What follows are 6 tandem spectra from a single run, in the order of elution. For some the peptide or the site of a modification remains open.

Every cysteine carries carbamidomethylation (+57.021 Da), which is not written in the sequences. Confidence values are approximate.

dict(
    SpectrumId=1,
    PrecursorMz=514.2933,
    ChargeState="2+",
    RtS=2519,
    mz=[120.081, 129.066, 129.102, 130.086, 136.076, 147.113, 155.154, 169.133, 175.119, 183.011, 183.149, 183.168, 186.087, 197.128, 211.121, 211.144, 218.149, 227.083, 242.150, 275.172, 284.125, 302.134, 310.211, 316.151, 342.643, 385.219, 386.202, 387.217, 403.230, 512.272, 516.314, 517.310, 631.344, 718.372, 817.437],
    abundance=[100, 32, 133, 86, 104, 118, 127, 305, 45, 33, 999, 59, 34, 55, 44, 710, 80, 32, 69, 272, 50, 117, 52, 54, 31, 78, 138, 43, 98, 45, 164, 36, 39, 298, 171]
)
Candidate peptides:
1) (+26)-LAVSDLQGAK: 0.85
Precursor error: +1.1 ppm
Organism: Planoprotostelium fungivorum
Fragment matches: {"129.07": "internal GA", "129.10": "y1-H2O", "130.09": "y1-NH3", "147.11": "y1", "183.15": "a2", "186.09": "internal QG", "211.14": "b2", "218.15": "y2", "242.15": "internal LQ", "275.17": "y3", "284.13": "internal VSD-H2O", "302.13": "internal VSD", "310.21": "b3", "316.15": "internal SDL", "385.22": "y4-H2O", "386.20": "y4-NH3", "403.23": "y4", "512.27": "b5", "516.31": "y5", "631.34": "y6", "718.37": "y7", "817.44": "y8"}

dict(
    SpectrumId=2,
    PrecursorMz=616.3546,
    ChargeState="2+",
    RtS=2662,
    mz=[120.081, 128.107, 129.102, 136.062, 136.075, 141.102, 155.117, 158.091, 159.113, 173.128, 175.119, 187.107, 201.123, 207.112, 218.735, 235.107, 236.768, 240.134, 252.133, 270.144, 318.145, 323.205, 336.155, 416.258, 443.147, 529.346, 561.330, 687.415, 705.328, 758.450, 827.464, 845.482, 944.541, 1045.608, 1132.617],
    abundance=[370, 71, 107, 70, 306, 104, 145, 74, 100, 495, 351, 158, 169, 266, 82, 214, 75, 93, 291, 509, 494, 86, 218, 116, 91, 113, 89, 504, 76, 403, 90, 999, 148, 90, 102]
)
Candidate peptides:
1) VSTVSAGTLAGLR: 0.99
Precursor error: +1.2 ppm
Organism: Planoprotostelium fungivorum
Termini: one end was not made by the enzyme
Fragment matches: {"158.09": "y1-NH3", "159.11": "a2", "173.13": "internal TV-CO", "175.12": "y1", "187.11": "b2", "201.12": "internal TV", "270.14": "b3-H2O", "416.26": "y4", "529.35": "y5", "687.42": "y7", "758.45": "y8", "827.46": "y9-H2O", "845.48": "y9", "944.54": "y10", "1045.61": "y11", "1132.62": "y12"}

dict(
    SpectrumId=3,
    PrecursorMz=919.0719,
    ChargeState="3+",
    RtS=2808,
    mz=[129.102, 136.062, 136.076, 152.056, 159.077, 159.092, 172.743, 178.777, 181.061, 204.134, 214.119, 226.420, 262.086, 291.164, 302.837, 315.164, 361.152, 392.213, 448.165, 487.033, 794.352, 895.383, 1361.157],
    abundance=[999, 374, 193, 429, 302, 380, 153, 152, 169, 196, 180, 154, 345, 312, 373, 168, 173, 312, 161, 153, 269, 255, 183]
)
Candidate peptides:
1) SAVNMWIGEKPN(deam)WNCATNQCTSGK at M+1: 0.30
2) SAVN(deam)MWIGEKPNWNCATNQCTSGK at M+1: 0.30
3) SAVN(deam)MWIGEKPN(deam)WNCATNQCTSGK: 0.10
4) SAVNMWIGEKPN(deam)WN(deam)CATNQCTSGK: 0.10
Fragment matches for the first candidate: {"129.10": "y1-H2O", "159.08": "b2", "159.09": "immonium W", "204.13": "y2", "291.16": "y3", "315.16": "internal GEK", "392.21": "y4", "794.35": "y7", "895.38": "y8"}

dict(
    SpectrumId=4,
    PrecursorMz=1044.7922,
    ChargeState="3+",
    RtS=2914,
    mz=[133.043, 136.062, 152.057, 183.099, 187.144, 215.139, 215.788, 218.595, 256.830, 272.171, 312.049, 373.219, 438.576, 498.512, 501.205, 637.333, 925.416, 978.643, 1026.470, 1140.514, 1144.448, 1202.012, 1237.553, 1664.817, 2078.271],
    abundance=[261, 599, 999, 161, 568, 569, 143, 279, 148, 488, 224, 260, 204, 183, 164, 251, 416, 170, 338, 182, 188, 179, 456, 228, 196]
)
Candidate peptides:
1) TLVSCADTTCQINGVCNPNTGACTYTPR at M+1: 0.60
2) TLVSCADTTCQIN(deam)GVCNPNTGACTYTPR: 0.25
The extra dalton could be deamidation or an isotope peak.
Organism: Planoprotostelium fungivorum
Fragment matches for the first candidate: {"133.04": "immonium C(cam)", "187.14": "a2", "215.14": "b2", "272.17": "y2", "373.22": "y3", "637.33": "y5", "925.42": "y8", "1026.47": "y9", "1140.51": "y10", "1237.55": "y11"}

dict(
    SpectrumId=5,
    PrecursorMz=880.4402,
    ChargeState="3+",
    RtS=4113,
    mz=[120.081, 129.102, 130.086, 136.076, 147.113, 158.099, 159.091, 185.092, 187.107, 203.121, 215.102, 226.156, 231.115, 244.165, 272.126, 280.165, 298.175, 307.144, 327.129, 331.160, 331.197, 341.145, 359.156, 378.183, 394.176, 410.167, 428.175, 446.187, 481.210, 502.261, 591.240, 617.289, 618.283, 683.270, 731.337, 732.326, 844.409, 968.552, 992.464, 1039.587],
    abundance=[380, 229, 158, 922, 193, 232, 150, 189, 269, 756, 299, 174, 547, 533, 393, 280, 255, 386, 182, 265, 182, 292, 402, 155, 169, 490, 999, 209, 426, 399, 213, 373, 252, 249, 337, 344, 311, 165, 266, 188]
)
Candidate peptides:
1) (+26)-SSGTSYPDVLKCLKAPILSDSSCK: 0.40
Fragment matches: {"129.10": "y1-H2O", "130.09": "y1-NH3", "136.08": "immonium Y", "147.11": "y1", "307.14": "y2", "331.16": "a4", "341.15": "b4-H2O", "359.16": "b4", "394.18": "y3", "428.18": "b5-H2O", "446.19": "b5", "481.21": "y4", "591.24": "b6-H2O", "683.27": "y6"}

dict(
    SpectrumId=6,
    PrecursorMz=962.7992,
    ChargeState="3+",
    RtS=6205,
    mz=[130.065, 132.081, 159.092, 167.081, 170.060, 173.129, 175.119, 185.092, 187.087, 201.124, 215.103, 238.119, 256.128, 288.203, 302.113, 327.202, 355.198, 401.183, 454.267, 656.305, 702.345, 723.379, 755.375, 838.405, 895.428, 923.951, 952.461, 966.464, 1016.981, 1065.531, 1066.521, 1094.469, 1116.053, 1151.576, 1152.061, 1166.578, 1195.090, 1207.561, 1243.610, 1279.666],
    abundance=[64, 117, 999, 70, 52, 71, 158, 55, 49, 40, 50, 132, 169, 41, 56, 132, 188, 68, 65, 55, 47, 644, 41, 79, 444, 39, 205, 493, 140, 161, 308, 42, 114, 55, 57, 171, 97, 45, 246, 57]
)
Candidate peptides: unidentified

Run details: Digestion protease: trypsin. Recorded on Q Exactive HF.